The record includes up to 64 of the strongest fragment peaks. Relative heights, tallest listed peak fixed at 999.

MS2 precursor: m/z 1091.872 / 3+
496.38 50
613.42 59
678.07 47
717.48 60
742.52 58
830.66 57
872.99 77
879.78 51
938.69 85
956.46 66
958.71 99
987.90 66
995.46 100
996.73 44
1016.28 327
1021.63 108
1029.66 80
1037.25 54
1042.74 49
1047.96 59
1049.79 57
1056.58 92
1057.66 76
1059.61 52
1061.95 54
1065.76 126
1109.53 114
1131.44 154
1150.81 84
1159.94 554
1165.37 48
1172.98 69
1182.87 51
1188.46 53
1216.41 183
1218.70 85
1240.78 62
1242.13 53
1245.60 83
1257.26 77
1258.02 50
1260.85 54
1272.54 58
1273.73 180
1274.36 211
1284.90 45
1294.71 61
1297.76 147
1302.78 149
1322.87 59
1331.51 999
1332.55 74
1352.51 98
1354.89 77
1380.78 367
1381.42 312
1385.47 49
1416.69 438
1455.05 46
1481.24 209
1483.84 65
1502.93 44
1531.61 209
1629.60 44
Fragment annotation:
717.48  y(6)
1297.76  y(11)
1483.84  y(13) +SV
742.52  y(13)^2+
958.71  y(16)^2+ +D(cam)FL
1016.28  y(17)^2+ +D
1065.76  y(18)^2+ +V
1109.53  y(19)^2+ +S
1159.94  y(20)^2+ +T
1216.41  y(21)^2+ +I
1273.73  y(22)^2+ +D
1331.51  y(23)^2+ +D
1380.78  y(24)^2+ +V
1531.61  y(27)^2+ +TEA
613.42  b(6)
956.46  b(9) +DDI
1056.58  y(18)-18^2+
1150.81  y(20)-18^2+
496.38  b(5)-18
1029.66  a(10)
Best hit: VLTEAVDDITSVDD(cam)FLSVSENHILEDVNK
Estimated probability: 0.25
Not ruled out: VLTEAVDDITSVD(cam)DFLSVSENHILEDVNK, 0.10; another sequence or form, 0.65
The doubt is over which residue is modified.
Precursor neutral mass: 3272.594 Da

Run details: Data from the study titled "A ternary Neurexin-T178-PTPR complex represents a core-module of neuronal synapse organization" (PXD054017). Organisms in this study: Mus musculus and Rattus norvegicus. For digestion, trypsin was used. Expect fragment mass errors of up to 0.5 m/z.